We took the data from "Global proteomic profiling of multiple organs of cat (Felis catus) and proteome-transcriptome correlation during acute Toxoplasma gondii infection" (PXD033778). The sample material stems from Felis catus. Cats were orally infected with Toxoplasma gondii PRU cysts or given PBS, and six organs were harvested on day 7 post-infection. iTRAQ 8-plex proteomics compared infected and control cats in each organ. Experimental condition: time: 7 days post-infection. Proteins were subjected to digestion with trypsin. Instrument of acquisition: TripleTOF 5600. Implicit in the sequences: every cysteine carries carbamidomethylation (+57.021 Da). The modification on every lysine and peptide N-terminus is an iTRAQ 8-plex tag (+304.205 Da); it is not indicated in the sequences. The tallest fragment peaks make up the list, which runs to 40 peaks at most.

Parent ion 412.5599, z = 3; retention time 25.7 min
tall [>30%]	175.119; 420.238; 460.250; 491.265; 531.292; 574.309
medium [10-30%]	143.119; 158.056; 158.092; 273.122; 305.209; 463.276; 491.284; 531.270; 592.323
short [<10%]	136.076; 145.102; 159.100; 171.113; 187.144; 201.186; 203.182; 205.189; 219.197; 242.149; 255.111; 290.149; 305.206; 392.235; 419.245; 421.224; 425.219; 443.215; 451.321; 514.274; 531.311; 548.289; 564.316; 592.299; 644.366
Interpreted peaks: y1 = 175.119 | y2 = 290.149 | y4 = 460.250 | y5 = 531.292 | y6 = 644.366 | b1 = 420.238 | b2 = 491.284 | b3 = 592.323 | y1-NH3 = 158.092 | y2-NH3 = 273.122 | b3-H2O = 574.309 | a2 = 463.276 | int GL-CO = 143.119 | int GL = 171.113 | int LAG = 242.149
Proposed sequence: DATLAGLDR 99%
Modifications: only the fixed ones; Elemental formula: C45[13C]7H90N15[15N]O18; Mass error: -19.8 ppm; Bond coverage: 7 of 8; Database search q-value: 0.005; Protein: enoyl-CoA hydratase (HADHA, A0ABI7XMS2); Protein positions: 391-399; Organism: Felis catus; Precursor neutral mass: 1234.658 Da; Order not fixed by the main ion series: G6-L7